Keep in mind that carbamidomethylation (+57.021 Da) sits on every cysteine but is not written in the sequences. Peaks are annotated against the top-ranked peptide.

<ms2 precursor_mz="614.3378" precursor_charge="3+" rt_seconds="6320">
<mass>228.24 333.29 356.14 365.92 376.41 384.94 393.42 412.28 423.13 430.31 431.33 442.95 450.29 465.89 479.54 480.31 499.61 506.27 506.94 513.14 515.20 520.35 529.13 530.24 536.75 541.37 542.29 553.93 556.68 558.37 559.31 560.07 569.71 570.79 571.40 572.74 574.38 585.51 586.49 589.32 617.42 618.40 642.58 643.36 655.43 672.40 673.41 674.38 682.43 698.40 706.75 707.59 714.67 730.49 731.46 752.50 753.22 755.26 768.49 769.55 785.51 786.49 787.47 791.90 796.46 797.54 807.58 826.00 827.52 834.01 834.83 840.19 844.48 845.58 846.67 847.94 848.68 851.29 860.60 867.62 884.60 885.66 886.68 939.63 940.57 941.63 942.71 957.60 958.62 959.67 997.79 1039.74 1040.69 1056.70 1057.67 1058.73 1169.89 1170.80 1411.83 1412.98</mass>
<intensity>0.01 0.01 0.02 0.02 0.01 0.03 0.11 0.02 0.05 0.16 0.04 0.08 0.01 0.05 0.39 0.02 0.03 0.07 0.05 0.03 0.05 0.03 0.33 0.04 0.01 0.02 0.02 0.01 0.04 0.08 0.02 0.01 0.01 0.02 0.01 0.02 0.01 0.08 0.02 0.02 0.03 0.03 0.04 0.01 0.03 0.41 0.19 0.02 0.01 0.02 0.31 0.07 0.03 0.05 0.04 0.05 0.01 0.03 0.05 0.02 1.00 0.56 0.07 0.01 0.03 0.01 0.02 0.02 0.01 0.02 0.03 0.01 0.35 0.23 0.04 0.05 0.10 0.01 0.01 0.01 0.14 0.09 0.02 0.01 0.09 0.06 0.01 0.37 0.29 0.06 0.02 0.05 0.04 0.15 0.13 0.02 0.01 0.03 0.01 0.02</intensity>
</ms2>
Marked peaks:
| m/z | ion |
|---|---|
| 430.31 | y3 +PWK |
| 558.37 | y4 +Q |
| 672.40 | y5 +N |
| 785.51 | y6 +L |
| 393.42 | y6²⁺ |
| 884.60 | y7 +V |
| 442.95 | y7²⁺ |
| 997.79 | y8 +L |
| 617.42 | b5 |
| 730.49 | b6 +L |
| 844.48 | b7 +N |
| 957.60 | b8 +L |
| 479.54 | b8²⁺ |
| 1056.70 | b9 +V |
| 529.13 | b9²⁺ |
| 585.51 | b10²⁺ +L |
| 642.58 | b11²⁺ +N |
| 1411.83 | b12 +Q |
| 706.75 | b12²⁺ |
| 847.94 | b14²⁺ +PW |
| 655.43 | y5-NH3 |
| 768.49 | y6-NH3 |
| 940.57 | b8-NH3 |
| 589.32 | a5 |
| 431.33 | y3 iso1 |
| 559.31 | y4 iso1 |
| 673.41 | y5 iso1 |
| 769.55 | y6-NH3 iso1 |
| 786.49 | y6 iso1 |
| 845.58 | b7 iso1 |
| 885.66 | y7 iso1 |
| 941.63 | b8-NH3 iso1 |
| 958.62 | b8 iso1 |
Best match: LPENYLNLVLNQPWK (99%)
Modifications: none
Calculated monoisotopic mass: 1839.9883 Da
Error: +1.8 ppm
Bond coverage: 9 of 14
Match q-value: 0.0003
Protein match: Uncharacterized protein (mhp493, Q600G2)
Position in protein: 1560-1574
Measured neutral mass: 1839.992 Da
Stretches of unproven order: L1-Y5, P13-W14

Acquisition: Organisms in this study: Mesomycoplasma hyopneumoniae 232 and Mycoplasma feriruminatoris. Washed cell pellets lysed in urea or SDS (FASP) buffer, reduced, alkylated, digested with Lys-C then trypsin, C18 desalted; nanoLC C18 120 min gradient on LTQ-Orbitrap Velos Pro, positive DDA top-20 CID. Sample conditions: strain: 232; material: cells; medium: Hayflick medium without glucose with 0.5% sodium pyruvate; time: 48 h growth. Digestion: trypsin. The spectra come from LTQ Orbitrap Velos, and fragmentation was by CID. Expect fragment mass errors of up to 0.5 m/z.